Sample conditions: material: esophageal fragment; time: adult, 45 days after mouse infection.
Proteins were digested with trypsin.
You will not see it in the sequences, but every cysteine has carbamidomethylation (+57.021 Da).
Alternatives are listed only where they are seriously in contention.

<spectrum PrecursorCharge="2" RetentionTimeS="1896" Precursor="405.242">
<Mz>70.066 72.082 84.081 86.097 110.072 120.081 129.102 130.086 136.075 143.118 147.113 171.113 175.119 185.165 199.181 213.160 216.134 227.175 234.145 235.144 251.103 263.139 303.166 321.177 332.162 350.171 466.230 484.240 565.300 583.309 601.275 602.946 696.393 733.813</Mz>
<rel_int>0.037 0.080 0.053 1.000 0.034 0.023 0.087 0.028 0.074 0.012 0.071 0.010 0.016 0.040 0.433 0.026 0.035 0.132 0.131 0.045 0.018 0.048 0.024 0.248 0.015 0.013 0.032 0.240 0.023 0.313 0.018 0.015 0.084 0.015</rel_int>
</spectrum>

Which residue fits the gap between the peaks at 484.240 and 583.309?
The two peaks differ by 99.069; this matches valine (V), residue mass 99.068.

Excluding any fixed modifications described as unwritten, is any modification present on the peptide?
No modification to report.

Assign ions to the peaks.
86.097: Imm-L/I
199.181: a(2)
583.309: y(5)
321.177: y(3)
484.240: y(4)
227.175: b(2)
234.145: y(2)
129.102: y(1)-H2O
696.393: y(6)
72.082: Imm-V
136.075: Imm-Y
147.113: y(1)
84.081: Imm-K-NH3
263.139: VY internal
235.144: VY-CO internal
185.165: LV-CO internal
216.134: y(2)-H2O
466.230: y(4)-H2O
130.086: y(1)-NH3
213.160: LV internal
303.166: y(3)-H2O
565.300: y(5)-H2O
251.103: YS internal
332.162: VYS-H2O internal
350.171: VYS internal

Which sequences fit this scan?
{"LLVYSSK": "confident, 99%"}

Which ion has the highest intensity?
The ion observed at m/z 86.097 is Imm-L/I. It represents the immonium ion of leucine or isoleucine.

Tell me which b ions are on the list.
b2.

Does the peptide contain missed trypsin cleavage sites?
No missed cleavages.

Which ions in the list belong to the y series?
y1, y2, y3, y4, y5 and y6.